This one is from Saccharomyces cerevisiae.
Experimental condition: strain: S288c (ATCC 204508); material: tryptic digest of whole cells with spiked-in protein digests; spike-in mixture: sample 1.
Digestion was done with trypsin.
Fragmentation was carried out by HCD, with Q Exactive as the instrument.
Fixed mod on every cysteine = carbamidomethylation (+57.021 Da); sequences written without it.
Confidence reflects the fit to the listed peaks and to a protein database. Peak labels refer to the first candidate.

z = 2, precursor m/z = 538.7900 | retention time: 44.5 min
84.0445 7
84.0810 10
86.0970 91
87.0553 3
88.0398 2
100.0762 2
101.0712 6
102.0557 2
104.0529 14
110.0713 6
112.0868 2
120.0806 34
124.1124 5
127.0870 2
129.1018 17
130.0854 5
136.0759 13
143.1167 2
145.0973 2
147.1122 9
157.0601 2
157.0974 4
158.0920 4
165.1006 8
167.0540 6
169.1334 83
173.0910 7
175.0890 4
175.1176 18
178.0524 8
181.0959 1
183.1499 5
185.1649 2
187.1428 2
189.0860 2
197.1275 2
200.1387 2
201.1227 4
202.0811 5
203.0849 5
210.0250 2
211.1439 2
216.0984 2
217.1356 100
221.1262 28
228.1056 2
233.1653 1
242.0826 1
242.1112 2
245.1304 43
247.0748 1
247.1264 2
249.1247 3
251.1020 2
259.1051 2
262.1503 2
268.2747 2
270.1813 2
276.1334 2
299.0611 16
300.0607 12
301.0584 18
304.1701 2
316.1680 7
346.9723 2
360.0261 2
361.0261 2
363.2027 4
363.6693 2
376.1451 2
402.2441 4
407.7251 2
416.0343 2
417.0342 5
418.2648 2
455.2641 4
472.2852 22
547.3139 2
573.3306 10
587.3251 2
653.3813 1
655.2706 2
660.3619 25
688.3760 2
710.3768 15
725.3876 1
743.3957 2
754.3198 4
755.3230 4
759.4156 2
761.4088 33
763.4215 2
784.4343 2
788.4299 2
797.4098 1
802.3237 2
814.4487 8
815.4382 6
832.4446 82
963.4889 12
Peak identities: {"175.1176": "y1 +R", "262.1503": "y2 +S", "472.2852": "y4 +PI", "573.3306": "y5 +T", "660.3619": "y6 +S", "761.4088": "y7 +T", "832.4446": "y8 +A", "963.4889": "y9 +M", "245.1304": "b2 +IM", "316.1680": "b3 +A", "815.4382": "b8", "158.0920": "y1-NH3", "455.2641": "y4-NH3", "743.3957": "y7-H2O", "814.4487": "y8-H2O", "407.7251": "y8-H2O²⁺", "797.4098": "b8-H2O", "217.1356": "a2", "145.0973": "AT-CO internal", "173.0910": "AT internal", "175.0890": "MA-CO internal", "183.1499": "PI-CO internal", "189.0860": "TS internal", "201.1227": "IS internal", "203.0849": "MA internal", "211.1439": "PI internal", "86.0970": "imm(L/I)", "104.0529": "imm(M)", "112.0868": "imm(R-NH3)"}
Leading candidate: IMATSTPISR
P(correct): 0.99
Mods: none
Formula: C45H81N13O15S
Theoretical neutral mass: 1075.5696 Da
Cleavages seen: 8 of 9
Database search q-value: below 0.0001
Order not fixed by the main ion series: P7-I8